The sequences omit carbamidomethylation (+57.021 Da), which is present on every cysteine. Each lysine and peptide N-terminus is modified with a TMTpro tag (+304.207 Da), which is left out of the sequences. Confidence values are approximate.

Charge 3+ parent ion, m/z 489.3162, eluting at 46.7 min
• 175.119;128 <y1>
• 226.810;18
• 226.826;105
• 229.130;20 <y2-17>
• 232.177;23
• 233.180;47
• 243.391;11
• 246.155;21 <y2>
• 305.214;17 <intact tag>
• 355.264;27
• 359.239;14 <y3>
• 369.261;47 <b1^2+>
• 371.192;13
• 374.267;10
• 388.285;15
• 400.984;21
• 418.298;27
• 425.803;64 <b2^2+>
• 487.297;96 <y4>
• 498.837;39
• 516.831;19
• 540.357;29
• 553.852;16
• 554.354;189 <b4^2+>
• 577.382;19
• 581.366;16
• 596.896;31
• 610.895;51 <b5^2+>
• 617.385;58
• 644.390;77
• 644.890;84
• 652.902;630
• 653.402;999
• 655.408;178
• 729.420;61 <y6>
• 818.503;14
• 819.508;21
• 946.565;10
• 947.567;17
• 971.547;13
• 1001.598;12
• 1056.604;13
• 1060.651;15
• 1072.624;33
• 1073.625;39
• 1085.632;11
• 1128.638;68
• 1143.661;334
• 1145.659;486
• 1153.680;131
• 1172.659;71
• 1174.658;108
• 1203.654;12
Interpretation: KIEQIAR (prob. 0.45); else KIEQLAR (prob. 0.45)
Observed mass: 1464.927 Da

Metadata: Proteins were digested with trypsin. The peptides were measured on Orbitrap Fusion Lumos.